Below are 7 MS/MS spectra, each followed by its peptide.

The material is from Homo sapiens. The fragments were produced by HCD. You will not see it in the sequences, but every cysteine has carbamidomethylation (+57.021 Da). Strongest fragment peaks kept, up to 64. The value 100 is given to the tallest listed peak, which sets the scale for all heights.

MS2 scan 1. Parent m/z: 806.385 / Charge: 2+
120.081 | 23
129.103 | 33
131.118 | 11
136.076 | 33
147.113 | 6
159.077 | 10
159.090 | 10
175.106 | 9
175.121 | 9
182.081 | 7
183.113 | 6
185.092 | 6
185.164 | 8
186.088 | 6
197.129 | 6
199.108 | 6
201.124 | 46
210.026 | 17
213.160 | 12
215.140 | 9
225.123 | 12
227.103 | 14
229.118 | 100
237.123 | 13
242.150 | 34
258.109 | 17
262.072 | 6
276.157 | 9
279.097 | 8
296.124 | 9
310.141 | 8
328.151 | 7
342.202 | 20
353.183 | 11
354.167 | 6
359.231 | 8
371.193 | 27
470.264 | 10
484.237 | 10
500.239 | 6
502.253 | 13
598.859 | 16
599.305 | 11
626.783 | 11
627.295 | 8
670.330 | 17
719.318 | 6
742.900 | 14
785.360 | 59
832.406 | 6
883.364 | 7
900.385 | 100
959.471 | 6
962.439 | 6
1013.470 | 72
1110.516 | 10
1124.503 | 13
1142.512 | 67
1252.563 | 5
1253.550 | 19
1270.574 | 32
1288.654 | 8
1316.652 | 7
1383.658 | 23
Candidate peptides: {"VELQELN[Deamidated]DRFANY": 0.99}
Fragment ions: y1 at 182.081 | y2 at 296.124 | y5 at 670.330 | y6 at 785.360 | y7 at 900.385 | y8 at 1013.470 | y9 at 1142.512 | y10 at 1270.574 | y11 at 1383.658 | b2 at 229.118 | b3 at 342.202 | b4 at 470.264 | b5 at 599.305 | b11 at 1316.652 | y2-NH3 at 279.097 | y7-NH3 at 883.364 | y9-H2O at 1124.503 | y10-H2O at 1252.563 | y10-NH3 at 1253.550 | y10-H2O++ at 626.783 | a2 at 201.124 | a11 at 1288.654 | int(AN) at 186.088 | int(LQ) at 242.150 | int(QE) at 258.109 | int(ELQ-H2O) at 353.183 | int(ELQ) at 371.193 | int(ELQE) at 500.239 | Imm-F at 120.081 | Imm-Y at 136.076

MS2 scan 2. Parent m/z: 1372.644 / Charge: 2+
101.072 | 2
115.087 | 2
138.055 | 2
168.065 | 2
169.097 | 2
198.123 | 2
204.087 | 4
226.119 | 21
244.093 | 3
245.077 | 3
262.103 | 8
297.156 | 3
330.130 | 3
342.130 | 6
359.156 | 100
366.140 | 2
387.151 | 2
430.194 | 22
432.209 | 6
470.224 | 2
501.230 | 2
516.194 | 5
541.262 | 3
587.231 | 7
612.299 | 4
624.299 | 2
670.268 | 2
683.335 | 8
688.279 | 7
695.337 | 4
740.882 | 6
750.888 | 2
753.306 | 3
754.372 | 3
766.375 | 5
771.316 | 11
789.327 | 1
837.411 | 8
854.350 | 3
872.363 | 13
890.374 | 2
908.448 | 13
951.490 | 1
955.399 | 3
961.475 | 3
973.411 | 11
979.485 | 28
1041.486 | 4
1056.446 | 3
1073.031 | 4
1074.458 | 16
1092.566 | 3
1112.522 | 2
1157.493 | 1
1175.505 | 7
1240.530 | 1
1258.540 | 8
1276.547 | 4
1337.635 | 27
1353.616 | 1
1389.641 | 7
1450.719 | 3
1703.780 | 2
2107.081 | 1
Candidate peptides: {"[Acetyl]-SEAGEATTTTTTTLPQAPTEAAAAAPQD": 0.99}
Protein match: Y-box-binding protein 3 (YBX3, P16989)
Location: 2-29
Taxon: Homo sapiens
Fragment ions: y2 at 262.103 | y3 at 359.156 | y4 at 430.194 | y5 at 501.230 | y11 at 1041.486 | y12 at 1112.522 | y14 at 1337.635 | y15 at 1450.719 | b3 at 330.130 | b4 at 387.151 | b5 at 516.194 | b6 at 587.231 | b7 at 688.279 | b8 at 789.327 | b9 at 890.374 | y2-H2O at 244.093 | y2-NH3 at 245.077 | y3-NH3 at 342.130 | b7-H2O at 670.268 | b8-H2O at 771.316 | b9-H2O at 872.363 | b10-H2O at 973.411 | b11-H2O at 1074.458 | b12-H2O at 1175.505 | b13-H2O at 1276.547 | b14-H2O at 1389.641 | int(AP) at 169.097 | int(PQ-CO) at 198.123 | int(PQ) at 226.119 | int(PQA) at 297.156 | int(PTEAA) at 470.224 | int(PTEAAA) at 541.262 | int(PQAPTE) at 624.299 | Imm-Q at 101.072

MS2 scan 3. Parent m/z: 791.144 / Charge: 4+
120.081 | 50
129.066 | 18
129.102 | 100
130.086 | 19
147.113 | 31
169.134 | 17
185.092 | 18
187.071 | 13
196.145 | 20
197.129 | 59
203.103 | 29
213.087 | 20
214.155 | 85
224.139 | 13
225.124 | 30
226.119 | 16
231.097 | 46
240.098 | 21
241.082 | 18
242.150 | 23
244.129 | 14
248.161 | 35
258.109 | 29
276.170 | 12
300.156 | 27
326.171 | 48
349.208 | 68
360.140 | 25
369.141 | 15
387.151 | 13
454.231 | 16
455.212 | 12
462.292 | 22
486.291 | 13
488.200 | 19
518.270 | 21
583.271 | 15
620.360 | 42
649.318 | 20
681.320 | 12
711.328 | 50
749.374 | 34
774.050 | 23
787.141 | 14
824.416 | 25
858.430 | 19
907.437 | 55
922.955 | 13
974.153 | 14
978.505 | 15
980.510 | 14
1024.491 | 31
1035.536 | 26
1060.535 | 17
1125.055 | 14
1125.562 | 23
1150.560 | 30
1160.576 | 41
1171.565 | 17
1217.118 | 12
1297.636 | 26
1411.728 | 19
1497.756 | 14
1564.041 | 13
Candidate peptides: {"QLTEEQIAEFKEAFSLFDKDGDGTITTK": 0.99}
Fragment ions: y1 at 147.113 | y2 at 248.161 | y3 at 349.208 | y4 at 462.292 | y6 at 620.360 | y9 at 907.437 | y9++ at 454.231 | y10 at 1035.536 | y10++ at 518.270 | y11 at 1150.560 | y12 at 1297.636 | y12++ at 649.318 | y14 at 1497.756 | y14++ at 749.374 | y16++ at 858.430 | y17++ at 922.955 | y19++ at 1060.535 | y20++ at 1125.055 | y21++ at 1160.576 | y21+++ at 774.050 | y22++ at 1217.118 | y26+++ at 974.153 | b2 at 242.150 | y1-H2O at 129.102 | y1-NH3 at 130.086 | b2-H2O at 224.139 | b2-NH3 at 225.124 | b3-NH3 at 326.171 | b4-NH3 at 455.212 | b5-H2O at 583.271 | b6-H2O at 711.328 | b7-H2O at 824.416 | b9-H2O at 1024.491 | b10-H2O at 1171.565 | a2 at 214.155 | int(TT-H2O) at 185.092 | int(TT) at 203.103 | int(TE-H2O) at 213.087 | int(TE) at 231.097 | int(EQ-H2O) at 240.098 | int(DK) at 244.129 | int(EQ) at 258.109 | int(FK) at 276.170 | int(TEE) at 360.140 | int(EEQ-H2O) at 369.141 | int(EEQ) at 387.151 | int(TEEQ) at 488.200 | Imm-F at 120.081 | y20++ isotope at 1125.562

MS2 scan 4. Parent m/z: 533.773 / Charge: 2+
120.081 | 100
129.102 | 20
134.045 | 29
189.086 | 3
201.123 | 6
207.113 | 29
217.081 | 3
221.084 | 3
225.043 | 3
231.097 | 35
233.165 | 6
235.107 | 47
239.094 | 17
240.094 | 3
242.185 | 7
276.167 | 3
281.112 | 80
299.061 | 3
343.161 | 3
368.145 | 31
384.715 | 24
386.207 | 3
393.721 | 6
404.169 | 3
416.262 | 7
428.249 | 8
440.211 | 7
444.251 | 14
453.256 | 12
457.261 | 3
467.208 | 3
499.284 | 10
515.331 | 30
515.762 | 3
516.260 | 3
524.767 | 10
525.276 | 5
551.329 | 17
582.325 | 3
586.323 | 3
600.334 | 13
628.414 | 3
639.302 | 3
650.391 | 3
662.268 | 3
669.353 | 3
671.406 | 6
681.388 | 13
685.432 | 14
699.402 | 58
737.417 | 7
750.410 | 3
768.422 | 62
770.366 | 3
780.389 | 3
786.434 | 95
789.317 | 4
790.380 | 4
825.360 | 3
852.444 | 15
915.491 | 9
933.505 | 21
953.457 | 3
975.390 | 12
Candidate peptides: {"LKGEATVSFD": 0.99}
Protein match: RNA-binding protein FUS (FUS, P35637)
Location: 333-342
Taxon: Homo sapiens
Fragment ions: y1 at 134.045 | y2 at 281.112 | y3 at 368.145 | y4 at 467.208 | y6 at 639.302 | y8 at 825.360 | y9 at 953.457 | b2 at 242.185 | b4 at 428.249 | b5 at 499.284 | b6 at 600.334 | b7 at 699.402 | b8 at 786.434 | b8++ at 393.721 | b9 at 933.505 | b6-H2O at 582.325 | b7-H2O at 681.388 | b8-H2O at 768.422 | b8-H2O++ at 384.715 | b9-H2O at 915.491 | a7 at 671.406 | parent-H2O++ at 524.767 | int(TV) at 201.123 | int(SF-CO) at 207.113 | int(SF) at 235.107 | Imm-F at 120.081

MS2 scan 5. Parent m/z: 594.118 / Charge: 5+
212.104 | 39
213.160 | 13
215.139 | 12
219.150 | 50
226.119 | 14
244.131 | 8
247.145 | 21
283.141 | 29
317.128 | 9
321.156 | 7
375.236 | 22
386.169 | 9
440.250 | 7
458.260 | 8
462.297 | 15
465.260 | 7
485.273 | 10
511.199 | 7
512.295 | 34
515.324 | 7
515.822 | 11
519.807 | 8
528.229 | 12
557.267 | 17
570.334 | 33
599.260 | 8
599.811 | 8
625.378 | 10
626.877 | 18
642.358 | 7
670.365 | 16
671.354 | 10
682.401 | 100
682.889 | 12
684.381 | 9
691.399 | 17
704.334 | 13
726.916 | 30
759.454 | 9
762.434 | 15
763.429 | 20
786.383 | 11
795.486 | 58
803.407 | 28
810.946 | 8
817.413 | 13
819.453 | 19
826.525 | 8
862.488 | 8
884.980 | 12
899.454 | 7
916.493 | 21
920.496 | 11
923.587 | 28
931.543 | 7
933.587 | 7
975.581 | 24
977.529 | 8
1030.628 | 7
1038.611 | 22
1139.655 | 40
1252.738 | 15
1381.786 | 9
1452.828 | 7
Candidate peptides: {"VFANKQDLPNAMNAAEITDKLGLHSLR": 0.99}
Fragment ions: y3 at 375.236 | y4 at 512.295 | y5 at 625.378 | y6 at 682.401 | y7 at 795.486 | y8 at 923.587 | y8++ at 462.297 | y9 at 1038.611 | y9++ at 519.807 | y10 at 1139.655 | y10++ at 570.334 | y11 at 1252.738 | y11++ at 626.877 | y12 at 1381.786 | y12++ at 691.399 | y13 at 1452.828 | y13++ at 726.916 | y14++ at 762.434 | y15++ at 819.453 | y16++ at 884.980 | y17++ at 920.496 | y18++ at 977.529 | b2 at 247.145 | b7 at 803.407 | b8 at 916.493 | b11++ at 599.811 | y12-NH3++ at 682.889 | y15-NH3++ at 810.946 | b6-H2O at 670.365 | b6-NH3 at 671.354 | b7-NH3 at 786.383 | b8-NH3 at 899.454 | a2 at 219.150 | int(PN) at 212.104 | int(IT) at 215.139 | int(DK) at 244.131 | int(PNA) at 283.141 | int(NAM) at 317.128 | int(NAAE) at 386.169 | int(ITDK) at 458.260 | int(KQDL) at 485.273 | int(PNAMN) at 528.229 | int(PNAMNA) at 599.260

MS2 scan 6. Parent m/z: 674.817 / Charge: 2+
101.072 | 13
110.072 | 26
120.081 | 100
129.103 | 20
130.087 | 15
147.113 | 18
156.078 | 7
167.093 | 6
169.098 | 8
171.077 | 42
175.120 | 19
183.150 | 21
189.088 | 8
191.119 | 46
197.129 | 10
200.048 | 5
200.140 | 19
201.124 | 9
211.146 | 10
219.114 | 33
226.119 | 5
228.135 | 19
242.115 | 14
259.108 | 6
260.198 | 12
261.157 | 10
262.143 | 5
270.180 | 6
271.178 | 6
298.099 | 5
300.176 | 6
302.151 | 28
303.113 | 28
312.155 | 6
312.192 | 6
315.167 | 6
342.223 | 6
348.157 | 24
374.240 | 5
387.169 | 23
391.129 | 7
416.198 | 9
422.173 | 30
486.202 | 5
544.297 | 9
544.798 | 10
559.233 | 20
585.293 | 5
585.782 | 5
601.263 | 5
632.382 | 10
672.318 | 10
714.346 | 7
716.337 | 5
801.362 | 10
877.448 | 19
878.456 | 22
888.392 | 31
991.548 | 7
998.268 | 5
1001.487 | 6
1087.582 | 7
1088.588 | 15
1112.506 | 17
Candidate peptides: {"FAQ[Deamidated]LSELHCDK": 0.99}
Fragment ions: y1 at 147.113 | y2 at 262.143 | y3 at 422.173 | y4 at 559.233 | y5 at 672.318 | y6 at 801.362 | y7 at 888.392 | y8 at 1001.487 | b2 at 219.114 | b3 at 348.157 | y1-H2O at 129.103 | y1-NH3 at 130.087 | y9-H2O at 1112.506 | a2 at 191.119 | int(LS) at 201.124 | int(HC) at 298.099 | Imm-H at 110.072 | Imm-F at 120.081

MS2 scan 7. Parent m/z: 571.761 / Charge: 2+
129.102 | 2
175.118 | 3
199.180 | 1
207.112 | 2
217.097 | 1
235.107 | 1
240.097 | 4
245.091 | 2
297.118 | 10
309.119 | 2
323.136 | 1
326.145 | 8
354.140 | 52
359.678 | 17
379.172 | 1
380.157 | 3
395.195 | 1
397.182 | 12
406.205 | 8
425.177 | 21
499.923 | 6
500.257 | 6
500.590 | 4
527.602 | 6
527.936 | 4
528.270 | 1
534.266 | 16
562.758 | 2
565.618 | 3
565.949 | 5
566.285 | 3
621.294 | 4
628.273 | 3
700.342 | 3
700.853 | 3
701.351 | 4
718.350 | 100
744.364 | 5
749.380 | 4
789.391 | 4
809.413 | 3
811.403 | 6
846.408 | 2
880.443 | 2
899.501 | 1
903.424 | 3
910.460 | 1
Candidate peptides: {"[Gln->pyro-Glu]-QQGGAPSPFDR": 0.99}
Protein match: ATP-dependent 6-phosphofructokinase, platelet type (PFKP, Q01813)
Location: 673-683
Taxon: Homo sapiens
Fragment ions: y1 at 175.118 | y4 at 534.266 | y5 at 621.294 | y6 at 718.350 | y6++ at 359.678 | y7 at 789.391 | y7++ at 395.195 | y8 at 846.408 | y9 at 903.424 | b2 at 240.097 | b3 at 297.118 | b4 at 354.140 | b5 at 425.177 | y6-H2O at 700.342 | a4 at 326.145 | a5 at 397.182 | parent-H2O++ at 562.758